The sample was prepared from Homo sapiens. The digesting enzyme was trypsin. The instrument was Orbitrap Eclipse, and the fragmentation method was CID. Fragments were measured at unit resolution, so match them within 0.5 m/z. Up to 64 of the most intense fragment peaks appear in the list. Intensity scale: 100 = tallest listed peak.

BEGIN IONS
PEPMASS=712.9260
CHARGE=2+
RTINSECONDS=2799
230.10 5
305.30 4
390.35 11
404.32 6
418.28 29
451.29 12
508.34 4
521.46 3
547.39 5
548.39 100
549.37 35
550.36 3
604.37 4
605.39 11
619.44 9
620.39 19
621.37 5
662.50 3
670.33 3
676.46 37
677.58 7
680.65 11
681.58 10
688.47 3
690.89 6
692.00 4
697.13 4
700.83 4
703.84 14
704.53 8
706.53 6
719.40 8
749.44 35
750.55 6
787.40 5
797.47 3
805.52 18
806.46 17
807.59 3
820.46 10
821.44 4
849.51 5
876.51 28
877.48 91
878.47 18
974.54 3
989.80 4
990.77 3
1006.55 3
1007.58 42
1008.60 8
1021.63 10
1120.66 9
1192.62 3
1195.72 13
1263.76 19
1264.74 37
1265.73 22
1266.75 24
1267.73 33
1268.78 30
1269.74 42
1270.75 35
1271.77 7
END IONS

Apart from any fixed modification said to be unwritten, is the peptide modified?
Yes, it carries a TMTpro tag on the N-terminus and a TMTpro tag on K8.

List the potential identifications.
[TMTpro]-LMAEGAPK[TMTpro], probability 99%

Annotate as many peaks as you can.
a1 at 390.35; b1 at 418.28; y1 at 451.29; a2 at 521.46; y2 at 548.39; y3 at 619.44; b3 at 620.39; b3 isotope at 621.37; y4 at 676.46; y4 isotope at 677.58; parent-H2O 2+ at 703.84; b4 at 749.44; b4 isotope at 750.55; y5-H2O at 787.40; y5 at 805.52; b5 at 806.46; b5 isotope at 807.59; a6 at 849.51; y6 at 876.51; b6 at 877.48; b6 isotope at 878.47; b7 at 974.54; y7 at 1007.58; y7 isotope at 1008.60

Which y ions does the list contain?
y1, y2, y3, y4, y5, y6 and y7.

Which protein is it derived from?
Neural cell adhesion molecule L1 (L1CAM, P32004), residues 130 to 137.

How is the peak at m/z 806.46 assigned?
Ion b5 is the peak at m/z 806.46: the first 5 residues (LMAEG), charge 1+.